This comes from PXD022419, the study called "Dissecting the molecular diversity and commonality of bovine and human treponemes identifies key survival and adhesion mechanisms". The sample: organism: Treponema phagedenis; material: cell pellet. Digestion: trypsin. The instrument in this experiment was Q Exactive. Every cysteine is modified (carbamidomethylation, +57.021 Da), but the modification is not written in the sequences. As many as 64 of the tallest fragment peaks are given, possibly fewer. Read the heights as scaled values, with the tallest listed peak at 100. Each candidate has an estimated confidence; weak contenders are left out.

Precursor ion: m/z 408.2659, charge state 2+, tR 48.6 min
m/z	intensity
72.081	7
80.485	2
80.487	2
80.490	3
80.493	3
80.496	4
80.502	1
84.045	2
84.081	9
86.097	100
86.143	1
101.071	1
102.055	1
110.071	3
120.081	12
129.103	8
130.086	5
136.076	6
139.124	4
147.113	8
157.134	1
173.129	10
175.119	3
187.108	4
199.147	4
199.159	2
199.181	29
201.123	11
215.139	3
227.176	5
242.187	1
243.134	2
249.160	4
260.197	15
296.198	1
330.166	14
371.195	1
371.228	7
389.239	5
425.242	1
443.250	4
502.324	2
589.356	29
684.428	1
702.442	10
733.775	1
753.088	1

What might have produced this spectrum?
{"LLSIELK": "confident, 99%"}

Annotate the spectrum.
84.045 immonium E-H2O, 84.081 immonium K-NH3, 86.097 immonium L/I, 102.055 immonium E, 129.103 y1-H2O, 130.086 y1-NH3, 147.113 y1, 173.129 internal LS-CO, 199.181 a2, 201.123 internal LS, 215.139 internal IE-CO, 227.176 b2, 242.187 y2-H2O, 243.134 internal IE, 260.197 y2, 296.198 b3-H2O, 330.166 internal SIE, 371.228 y3-H2O, 389.239 y3, 443.250 internal LSIE, 502.324 y4, 589.356 y5, 684.428 y6-H2O, 702.442 y6

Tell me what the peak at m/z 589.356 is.
Ion y5 is the peak at m/z 589.356: the last 5 residues (SIELK), charge 1+.

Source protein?
Nuclease SbcCD subunit C (sbcC, A0AAE6M7S3, Treponema phagedenis), residues 346 to 352 (other genes whose proteins hold it: 1).